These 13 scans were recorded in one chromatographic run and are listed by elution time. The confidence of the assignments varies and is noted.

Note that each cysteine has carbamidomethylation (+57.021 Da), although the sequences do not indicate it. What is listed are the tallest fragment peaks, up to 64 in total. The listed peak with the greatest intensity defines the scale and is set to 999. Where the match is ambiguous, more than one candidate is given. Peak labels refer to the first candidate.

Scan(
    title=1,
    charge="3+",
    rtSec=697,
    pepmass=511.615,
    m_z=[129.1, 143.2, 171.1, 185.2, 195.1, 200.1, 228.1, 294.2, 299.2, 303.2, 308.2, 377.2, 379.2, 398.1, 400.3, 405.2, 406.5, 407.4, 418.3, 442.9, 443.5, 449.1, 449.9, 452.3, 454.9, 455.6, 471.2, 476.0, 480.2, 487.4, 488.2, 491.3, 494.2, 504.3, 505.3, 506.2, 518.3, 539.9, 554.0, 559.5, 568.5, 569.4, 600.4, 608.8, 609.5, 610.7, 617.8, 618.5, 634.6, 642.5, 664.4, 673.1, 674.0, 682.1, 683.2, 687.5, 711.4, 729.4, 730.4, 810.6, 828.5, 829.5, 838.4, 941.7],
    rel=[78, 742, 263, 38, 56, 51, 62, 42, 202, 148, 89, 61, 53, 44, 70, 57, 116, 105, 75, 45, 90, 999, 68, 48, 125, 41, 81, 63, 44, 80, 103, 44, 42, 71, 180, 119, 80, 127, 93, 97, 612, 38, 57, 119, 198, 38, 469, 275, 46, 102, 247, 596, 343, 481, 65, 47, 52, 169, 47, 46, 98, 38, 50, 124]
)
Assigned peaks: 303.2 (y2); 418.3 (y3); 505.3 (y4); 642.5 (y5); 729.4 (y6); 828.5 (y7); 941.7 (y8); 471.2 (y8(2+)); 539.9 (y9(2+)); 568.5 (y10(2+)); 617.8 (y11(2+)); 682.1 (y12(2+)); 454.9 (y12(3+)); 171.1 (b2); 299.2 (b3); 129.1 (y1-H2O); 400.3 (y3-H2O); 487.4 (y4-H2O); 711.4 (y6-H2O); 559.5 (y10-H2O(2+)); 143.2 (a2); 488.2 (y13(3+) or y4-NH3); 730.4 (y6 iso1); 829.5 (y7 iso1)
Sequences that fit:
#1 AVQVGHLVSHSN(deam)RK (prob. 98%)
Matched intensity: 49%

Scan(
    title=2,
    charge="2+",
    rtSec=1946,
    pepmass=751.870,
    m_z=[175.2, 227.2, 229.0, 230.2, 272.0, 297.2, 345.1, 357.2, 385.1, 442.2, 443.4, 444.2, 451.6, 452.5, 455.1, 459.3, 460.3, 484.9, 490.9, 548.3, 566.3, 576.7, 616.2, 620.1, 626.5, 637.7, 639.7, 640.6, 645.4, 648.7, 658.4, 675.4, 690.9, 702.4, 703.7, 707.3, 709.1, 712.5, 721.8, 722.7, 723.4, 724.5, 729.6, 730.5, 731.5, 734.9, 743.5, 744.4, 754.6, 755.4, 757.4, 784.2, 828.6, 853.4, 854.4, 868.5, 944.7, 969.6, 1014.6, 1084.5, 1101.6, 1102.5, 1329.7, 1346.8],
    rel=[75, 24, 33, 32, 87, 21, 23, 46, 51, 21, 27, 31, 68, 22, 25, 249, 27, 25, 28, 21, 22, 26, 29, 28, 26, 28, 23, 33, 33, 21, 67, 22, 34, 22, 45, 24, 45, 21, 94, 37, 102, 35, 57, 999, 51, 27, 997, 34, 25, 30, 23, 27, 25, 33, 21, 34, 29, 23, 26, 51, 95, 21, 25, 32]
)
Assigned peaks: 175.2 (y1); 459.3 (y3); 675.4 (y5); 272.0 (b3); 385.1 (b4); 658.4 (y5-NH3); 757.4 (y6-NH3); 1014.6 (y8-NH3); 1101.6 (y9-NH3); 455.1 (b5-NH3); 712.5 (b7-NH3); 357.2 (a4); 444.2 (a5); 460.3 (y3 iso1); 1102.5 (y9-NH3 iso1)
Sequences that fit:
#1 (carb)-GGNISEQVTDQRR (prob. 75%)

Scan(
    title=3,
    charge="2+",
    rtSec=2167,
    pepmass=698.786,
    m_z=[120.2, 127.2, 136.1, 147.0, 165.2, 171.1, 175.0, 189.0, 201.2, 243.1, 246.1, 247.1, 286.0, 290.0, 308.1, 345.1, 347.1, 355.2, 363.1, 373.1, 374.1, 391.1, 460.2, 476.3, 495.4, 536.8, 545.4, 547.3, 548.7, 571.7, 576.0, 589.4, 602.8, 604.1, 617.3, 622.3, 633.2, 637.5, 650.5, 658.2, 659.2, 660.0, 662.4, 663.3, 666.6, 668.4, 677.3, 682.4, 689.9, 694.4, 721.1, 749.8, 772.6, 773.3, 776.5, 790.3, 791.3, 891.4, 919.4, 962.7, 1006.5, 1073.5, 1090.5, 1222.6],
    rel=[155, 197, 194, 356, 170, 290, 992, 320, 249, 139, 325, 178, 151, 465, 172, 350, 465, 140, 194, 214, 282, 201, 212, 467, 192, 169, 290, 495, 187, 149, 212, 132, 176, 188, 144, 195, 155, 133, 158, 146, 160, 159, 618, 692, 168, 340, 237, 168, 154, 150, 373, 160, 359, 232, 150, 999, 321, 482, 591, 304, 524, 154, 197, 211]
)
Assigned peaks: no assignments
Sequences that fit: not identified

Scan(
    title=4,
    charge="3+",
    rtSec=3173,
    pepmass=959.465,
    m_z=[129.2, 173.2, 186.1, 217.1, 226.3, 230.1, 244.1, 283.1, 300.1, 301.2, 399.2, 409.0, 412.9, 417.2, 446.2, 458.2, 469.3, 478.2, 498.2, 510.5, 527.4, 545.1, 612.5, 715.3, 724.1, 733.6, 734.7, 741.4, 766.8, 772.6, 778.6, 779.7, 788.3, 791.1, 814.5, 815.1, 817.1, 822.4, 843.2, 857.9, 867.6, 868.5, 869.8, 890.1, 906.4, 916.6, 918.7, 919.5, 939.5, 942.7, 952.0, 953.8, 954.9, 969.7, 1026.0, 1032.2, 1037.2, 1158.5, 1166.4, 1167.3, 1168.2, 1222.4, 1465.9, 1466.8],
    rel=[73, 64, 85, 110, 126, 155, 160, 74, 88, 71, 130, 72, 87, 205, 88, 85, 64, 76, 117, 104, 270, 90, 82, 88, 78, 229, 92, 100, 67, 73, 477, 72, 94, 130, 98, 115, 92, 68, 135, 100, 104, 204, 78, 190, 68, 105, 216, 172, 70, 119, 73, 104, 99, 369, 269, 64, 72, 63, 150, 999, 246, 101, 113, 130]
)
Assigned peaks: 244.1 (y2); 409.0 (y7(2+)); 1465.9 (y14); 733.6 (y14(2+)); 791.1 (y15(2+)); 890.1 (y17(2+)); 918.7 (y18(2+)); 1026.0 (y20(2+)); 1166.4 (y23(2+)); 417.2 (b4); 545.1 (b5); 129.2 (y1-H2O); 226.3 (y2-H2O); 399.2 (b4-H2O); 527.4 (b5-H2O); 173.2 (a2); 953.8 (prec-H2O(3+))
Sequences that fit:
#1 VTDTQPGQLTGPTN(deam)GPNGPRADAEWAPK (prob. 30%)
#2 VTDTQPGQLTGPTNGPN(deam)GPRADAEWAPK (prob. 10%)
The fragments leave the site open.

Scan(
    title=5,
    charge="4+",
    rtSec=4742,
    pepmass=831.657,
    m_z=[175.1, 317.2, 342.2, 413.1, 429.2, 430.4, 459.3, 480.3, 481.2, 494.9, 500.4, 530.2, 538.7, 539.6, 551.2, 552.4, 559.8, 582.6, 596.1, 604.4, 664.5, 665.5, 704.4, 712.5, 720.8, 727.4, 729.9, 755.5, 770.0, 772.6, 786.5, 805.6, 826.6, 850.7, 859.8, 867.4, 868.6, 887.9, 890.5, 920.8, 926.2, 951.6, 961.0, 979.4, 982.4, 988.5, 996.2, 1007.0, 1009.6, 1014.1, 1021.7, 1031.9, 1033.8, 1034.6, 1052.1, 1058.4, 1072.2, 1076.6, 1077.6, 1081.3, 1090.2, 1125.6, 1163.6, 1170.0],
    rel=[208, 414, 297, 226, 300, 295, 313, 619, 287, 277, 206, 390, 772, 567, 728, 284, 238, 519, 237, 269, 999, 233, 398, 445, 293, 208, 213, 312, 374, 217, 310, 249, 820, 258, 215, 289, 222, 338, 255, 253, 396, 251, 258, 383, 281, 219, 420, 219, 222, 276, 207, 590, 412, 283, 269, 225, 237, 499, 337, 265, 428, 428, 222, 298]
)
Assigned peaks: 175.1 (y1); 317.2 (y3); 480.3 (y4); 551.2 (y5); 664.5 (y6); 979.4 (y9); 1076.6 (y10); 538.7 (y10(2+)); 1163.6 (y11); 582.6 (y11(2+)); 786.5 (b7); 996.2 (b18(2+)); 1031.9 (b19(2+)); 1081.3 (b20(2+)); 1058.4 (y10-H2O); 413.1 (b4-NH3); 1072.2 (b20-H2O(2+)); 850.7 (b15-H2O(2+) or y8); 552.4 (y5 iso1); 665.5 (y6 iso1); 1077.6 (y10 iso1)
Sequences that fit:
#1 EGQDLDKDKLTMTLETN(deam)GAVSPEDALAYAAR (prob. 60%)
#2 EGQ(deam)DLDKDKLTMTLETNGAVSPEDALAYAAR (prob. 5%)
The fragments leave the site open.

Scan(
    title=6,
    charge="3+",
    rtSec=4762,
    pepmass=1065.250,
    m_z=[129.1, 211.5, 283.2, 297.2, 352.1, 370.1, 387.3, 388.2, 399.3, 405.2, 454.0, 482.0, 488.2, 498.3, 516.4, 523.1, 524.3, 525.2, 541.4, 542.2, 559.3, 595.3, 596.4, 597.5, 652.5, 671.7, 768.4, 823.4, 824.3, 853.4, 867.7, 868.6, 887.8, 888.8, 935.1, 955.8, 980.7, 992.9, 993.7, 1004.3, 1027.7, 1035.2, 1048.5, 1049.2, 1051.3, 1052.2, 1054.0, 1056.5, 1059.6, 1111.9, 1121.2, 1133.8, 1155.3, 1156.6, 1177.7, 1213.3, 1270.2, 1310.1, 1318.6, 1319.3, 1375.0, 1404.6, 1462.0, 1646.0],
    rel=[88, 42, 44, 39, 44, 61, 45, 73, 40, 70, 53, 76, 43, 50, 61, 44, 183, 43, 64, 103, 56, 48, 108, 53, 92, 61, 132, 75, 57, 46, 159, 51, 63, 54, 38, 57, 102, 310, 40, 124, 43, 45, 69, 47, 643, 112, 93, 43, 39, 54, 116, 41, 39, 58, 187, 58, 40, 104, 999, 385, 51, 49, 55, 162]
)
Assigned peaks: 596.4 (y5); 768.4 (y7); 980.7 (y9); 1051.3 (y10); 887.8 (y17(2+)); 992.9 (y19(2+)); 1056.5 (y20(2+)); 1318.6 (y25(2+)); 388.2 (b5); 559.3 (b6); 935.1 (y18-H2O(2+)); 541.4 (b6-H2O); 1027.7 (b20-H2O(2+)); 1155.3 (b23-H2O(2+)); 542.2 (b6-NH3 or b11(2+)); 1646.0 (b16 or y16); 597.5 (y5 iso1); 1052.2 (y10 iso1)
Sequences that fit:
#1 AASGTK(carb)PNALQQPLKPSPELAAIVGDNPLPR (prob. 40%)

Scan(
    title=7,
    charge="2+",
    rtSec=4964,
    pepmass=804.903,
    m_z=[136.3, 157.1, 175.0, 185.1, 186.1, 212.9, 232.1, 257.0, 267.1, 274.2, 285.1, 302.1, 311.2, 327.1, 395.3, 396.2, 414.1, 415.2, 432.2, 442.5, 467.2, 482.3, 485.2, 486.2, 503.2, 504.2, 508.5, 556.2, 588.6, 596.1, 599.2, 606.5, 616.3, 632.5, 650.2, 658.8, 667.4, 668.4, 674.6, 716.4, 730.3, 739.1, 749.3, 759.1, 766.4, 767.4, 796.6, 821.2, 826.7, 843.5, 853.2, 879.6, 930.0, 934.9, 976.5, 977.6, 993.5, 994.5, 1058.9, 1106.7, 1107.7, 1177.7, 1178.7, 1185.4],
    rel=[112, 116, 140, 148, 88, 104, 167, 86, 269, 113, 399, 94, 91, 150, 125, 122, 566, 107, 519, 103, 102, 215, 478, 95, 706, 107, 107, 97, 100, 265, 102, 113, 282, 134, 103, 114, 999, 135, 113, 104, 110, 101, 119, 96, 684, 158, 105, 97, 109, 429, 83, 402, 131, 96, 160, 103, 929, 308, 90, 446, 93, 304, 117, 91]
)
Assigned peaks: 175.0 (y1); 232.1 (y2); 395.3 (y3); 482.3 (y4); 667.4 (y6); 766.4 (y7); 879.6 (y8); 993.5 (y9); 1106.7 (y10); 1177.7 (y11); 432.2 (b4); 503.2 (b5); 616.3 (b6); 730.3 (b7); 843.5 (b8); 157.1 (y1-H2O); 749.3 (y7-NH3); 976.5 (y9-NH3); 285.1 (b3-H2O); 414.1 (b4-H2O); 485.2 (b5-H2O); 415.2 (b4-H2O iso1); 486.2 (b5-H2O iso1); 504.2 (b5 iso1); 668.4 (y6 iso1); 767.4 (y7 iso1); 977.6 (y9-NH3 iso1); 994.5 (y9 iso1); 1107.7 (y10 iso1); 1178.7 (y11 iso1)
Sequences that fit:
#1 (carb)-GTTEAINLVANSYGR (prob. 80%)

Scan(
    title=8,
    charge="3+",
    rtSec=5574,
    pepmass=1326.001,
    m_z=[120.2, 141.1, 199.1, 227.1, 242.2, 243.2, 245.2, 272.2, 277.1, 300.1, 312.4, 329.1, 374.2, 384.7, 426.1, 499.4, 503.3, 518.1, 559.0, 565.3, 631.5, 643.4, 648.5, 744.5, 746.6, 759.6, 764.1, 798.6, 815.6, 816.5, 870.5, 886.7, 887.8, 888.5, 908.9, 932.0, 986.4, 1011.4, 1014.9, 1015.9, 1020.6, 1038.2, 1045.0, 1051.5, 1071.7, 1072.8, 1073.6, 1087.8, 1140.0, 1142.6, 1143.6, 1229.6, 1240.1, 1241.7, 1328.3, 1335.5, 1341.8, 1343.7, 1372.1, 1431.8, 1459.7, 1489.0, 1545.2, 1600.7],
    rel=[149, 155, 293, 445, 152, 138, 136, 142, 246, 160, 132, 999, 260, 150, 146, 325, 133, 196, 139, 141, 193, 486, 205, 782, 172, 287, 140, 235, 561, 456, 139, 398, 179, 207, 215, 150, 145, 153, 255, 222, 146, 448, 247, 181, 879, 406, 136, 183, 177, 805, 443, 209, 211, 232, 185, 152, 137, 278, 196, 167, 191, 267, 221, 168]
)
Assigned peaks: 272.2 (y2); 329.1 (y3); 499.4 (y5); 643.4 (y7); 744.5 (y8); 815.6 (y9); 886.7 (y10); 1071.7 (y12); 1142.6 (y13); 1241.7 (y14); 1038.2 (y22(2+)); 1431.8 (y29(2+)); 227.1 (b2); 374.2 (b3); 503.3 (b4); 631.5 (b6); 759.6 (b7); 312.4 (y3-NH3); 870.5 (b9-NH3); 798.6 (b8-H2O or y9-NH3); 1545.2 (y31(2+) or b30(2+)); 120.2 (imm F); 887.8 (y10 iso1); 1072.8 (y12 iso1); 1143.6 (y13 iso1)
Sequences that fit:
#1 ILFEGAQGALLDVDHGTYPFVTSSNTVAGQAATGSGLGPR via the M+1 peak (prob. 80%)

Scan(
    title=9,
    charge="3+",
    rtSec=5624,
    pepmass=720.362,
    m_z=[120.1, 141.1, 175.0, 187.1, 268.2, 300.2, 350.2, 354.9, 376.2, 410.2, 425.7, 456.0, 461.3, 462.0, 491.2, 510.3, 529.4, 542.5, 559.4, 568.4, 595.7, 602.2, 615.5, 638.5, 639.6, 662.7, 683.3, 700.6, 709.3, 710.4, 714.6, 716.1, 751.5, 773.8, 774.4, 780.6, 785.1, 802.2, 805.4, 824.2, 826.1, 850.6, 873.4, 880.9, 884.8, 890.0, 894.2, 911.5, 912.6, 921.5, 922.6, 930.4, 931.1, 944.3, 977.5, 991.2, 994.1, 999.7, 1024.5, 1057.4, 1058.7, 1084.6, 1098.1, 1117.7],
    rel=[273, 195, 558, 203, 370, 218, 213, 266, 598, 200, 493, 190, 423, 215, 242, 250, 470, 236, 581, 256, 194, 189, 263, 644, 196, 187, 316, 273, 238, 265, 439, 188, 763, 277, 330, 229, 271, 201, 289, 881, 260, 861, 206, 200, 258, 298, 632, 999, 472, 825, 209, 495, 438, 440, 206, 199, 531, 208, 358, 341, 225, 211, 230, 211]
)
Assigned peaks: 175.0 (y1); 491.2 (y4); 638.5 (y5); 709.3 (y6); 824.2 (y7); 911.5 (y8); 1024.5 (y9); 751.5 (b8); 376.2 (b8(2+)); 850.6 (b9); 425.7 (b9(2+)); 921.5 (b10); 461.3 (b10(2+)); 568.4 (b12(2+)); 1117.7 (b12-H2O); 826.1 (y16(2+) or b17-H2O(2+)); 714.6 (prec-H2O(3+)); 120.1 (imm F); 639.6 (y5 iso1); 912.6 (y8 iso1); 922.6 (b10 iso1)
Sequences that fit:
#1 (carb)-VAHSAGNAVALTLSDAFCVGR (prob. 35%)

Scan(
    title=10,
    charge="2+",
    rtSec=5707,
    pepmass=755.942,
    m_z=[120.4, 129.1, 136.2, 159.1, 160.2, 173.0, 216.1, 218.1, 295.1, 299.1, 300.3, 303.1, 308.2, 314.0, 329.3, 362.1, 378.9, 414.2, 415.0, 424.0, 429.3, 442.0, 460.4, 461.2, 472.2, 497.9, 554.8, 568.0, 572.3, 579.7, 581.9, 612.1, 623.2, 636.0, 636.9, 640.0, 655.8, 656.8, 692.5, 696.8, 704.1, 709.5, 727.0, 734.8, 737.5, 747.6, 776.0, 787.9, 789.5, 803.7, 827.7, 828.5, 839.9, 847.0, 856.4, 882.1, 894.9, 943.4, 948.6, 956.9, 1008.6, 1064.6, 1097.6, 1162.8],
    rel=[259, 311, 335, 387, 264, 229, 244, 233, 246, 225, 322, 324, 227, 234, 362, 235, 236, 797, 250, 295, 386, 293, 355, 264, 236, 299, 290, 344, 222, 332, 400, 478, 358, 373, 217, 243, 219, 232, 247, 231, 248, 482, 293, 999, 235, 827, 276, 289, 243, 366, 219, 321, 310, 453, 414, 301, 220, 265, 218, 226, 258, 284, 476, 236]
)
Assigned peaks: no assignments
Sequences that fit: unassigned

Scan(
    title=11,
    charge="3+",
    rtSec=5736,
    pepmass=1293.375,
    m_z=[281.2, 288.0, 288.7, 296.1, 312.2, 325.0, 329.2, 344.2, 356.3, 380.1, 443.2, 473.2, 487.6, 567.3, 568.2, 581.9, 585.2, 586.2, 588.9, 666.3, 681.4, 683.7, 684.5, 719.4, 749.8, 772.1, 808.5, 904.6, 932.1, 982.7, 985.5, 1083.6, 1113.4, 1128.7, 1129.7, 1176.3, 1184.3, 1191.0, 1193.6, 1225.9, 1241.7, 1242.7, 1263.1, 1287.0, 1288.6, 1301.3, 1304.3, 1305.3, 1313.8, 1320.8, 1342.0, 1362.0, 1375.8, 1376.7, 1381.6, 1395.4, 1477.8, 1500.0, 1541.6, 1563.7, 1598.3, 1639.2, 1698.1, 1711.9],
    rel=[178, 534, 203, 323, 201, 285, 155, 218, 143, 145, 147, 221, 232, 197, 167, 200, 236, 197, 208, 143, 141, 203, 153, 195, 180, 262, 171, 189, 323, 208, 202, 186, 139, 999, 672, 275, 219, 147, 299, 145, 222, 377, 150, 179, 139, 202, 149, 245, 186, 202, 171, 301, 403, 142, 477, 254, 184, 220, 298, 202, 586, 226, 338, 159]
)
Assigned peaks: 288.0 (y2); 1128.7 (y12); 1241.7 (y13); 1176.3 (y24(2+)); 1598.3 (y32(2+)); 443.2 (b4); 1083.6 (b11); 1698.1 (b17); 1191.0 (b23(2+)); 1263.1 (b25(2+)); 1375.8 (b27(2+)); 567.3 (b6-H2O); 1129.7 (y12 iso1)
Sequences that fit:
#1 VLTEAAVN(deam)GKVDTLDGLKENVIVGSLIPAGTGSLAADIR (prob. 40%)

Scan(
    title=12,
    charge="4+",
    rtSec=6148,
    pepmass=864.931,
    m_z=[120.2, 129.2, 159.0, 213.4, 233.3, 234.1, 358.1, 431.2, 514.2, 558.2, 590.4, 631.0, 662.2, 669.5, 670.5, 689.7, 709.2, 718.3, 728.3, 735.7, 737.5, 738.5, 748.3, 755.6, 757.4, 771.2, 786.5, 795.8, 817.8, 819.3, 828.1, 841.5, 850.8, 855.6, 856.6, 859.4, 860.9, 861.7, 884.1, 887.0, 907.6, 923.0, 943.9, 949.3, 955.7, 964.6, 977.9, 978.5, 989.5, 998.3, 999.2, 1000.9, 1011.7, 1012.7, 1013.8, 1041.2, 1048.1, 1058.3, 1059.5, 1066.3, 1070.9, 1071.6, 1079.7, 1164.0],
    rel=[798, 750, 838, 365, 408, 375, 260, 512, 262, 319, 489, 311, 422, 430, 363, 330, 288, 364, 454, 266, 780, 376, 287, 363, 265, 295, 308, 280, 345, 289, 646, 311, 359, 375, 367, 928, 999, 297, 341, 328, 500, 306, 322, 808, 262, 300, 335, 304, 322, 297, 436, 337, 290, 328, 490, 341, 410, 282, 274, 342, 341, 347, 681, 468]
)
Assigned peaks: 590.4 (y5); 737.5 (y6); 907.6 (y8); 964.6 (y9); 1079.7 (y10); 828.1 (y15(2+)); 1070.9 (y19(2+)); 1164.0 (y20(2+)); 859.4 (b7); 129.2 (y1-H2O); 819.3 (y15-H2O(2+)); 233.3 (a2); 120.2 (imm F); 159.0 (imm W); 738.5 (y6 iso1)
Sequences that fit:
#1 LFKIEDLQGSWDEIQKANFDN(deam)GGLFDQLSK (prob. 90%)
#2 LFKIEDLQGSWDEIQKAN(deam)FDNGGLFDQLSK (prob. 5%)
The fragments leave the site open.
Matched intensity: 33%

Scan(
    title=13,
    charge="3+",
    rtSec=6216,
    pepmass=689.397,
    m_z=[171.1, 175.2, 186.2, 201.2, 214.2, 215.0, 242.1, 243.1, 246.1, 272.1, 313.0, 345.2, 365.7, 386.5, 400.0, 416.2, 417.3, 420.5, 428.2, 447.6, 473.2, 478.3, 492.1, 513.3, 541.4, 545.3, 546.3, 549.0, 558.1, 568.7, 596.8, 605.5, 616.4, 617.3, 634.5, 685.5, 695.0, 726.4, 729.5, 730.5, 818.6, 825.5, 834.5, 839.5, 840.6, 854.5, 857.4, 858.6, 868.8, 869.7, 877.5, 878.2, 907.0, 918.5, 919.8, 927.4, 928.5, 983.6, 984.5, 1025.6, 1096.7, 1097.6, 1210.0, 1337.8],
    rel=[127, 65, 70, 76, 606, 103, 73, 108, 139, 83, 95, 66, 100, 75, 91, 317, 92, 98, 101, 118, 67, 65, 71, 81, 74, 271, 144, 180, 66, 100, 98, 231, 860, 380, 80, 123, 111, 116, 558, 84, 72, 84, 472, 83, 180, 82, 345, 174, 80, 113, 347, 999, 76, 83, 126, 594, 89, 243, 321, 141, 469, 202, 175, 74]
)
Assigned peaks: 175.2 (y1); 246.1 (y2); 345.2 (y3); 416.2 (y4); 545.3 (y5); 616.4 (y6); 729.5 (y7); 857.4 (y8); 877.5 (y16(2+)); 927.4 (y17(2+)); 214.2 (b2); 313.0 (b3); 854.5 (b8); 428.2 (b8(2+)); 983.6 (b9); 492.1 (b9(2+)); 1096.7 (b10); 549.0 (b10(2+)); 605.5 (b11(2+)); 1337.8 (b12); 726.4 (b13(2+)); 839.5 (y8-H2O); 840.6 (y8-NH3); 868.8 (y16-H2O(2+)); 186.2 (a2); 596.8 (b11-NH3(2+) or b11-H2O(2+)); 417.3 (y4 iso1); 617.3 (y6 iso1); 730.5 (y7 iso1); 858.6 (y8 iso1); 1097.6 (b10 iso1)
Sequences that fit:
#1 (carb)-AVVSANRLELLQIAEAVAR (prob. 80%)

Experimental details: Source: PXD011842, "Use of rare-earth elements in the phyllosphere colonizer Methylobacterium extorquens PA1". Origin (species): Methylorubrum extorquens PA1. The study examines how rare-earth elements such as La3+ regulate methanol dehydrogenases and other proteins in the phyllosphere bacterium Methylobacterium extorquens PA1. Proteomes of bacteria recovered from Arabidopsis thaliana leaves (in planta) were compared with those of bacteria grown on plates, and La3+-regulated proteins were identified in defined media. Digestion was done with trypsin. Precursors were fragmented using HCD; instrument: Orbitrap Fusion. Expect fragment mass errors of up to 0.5 m/z.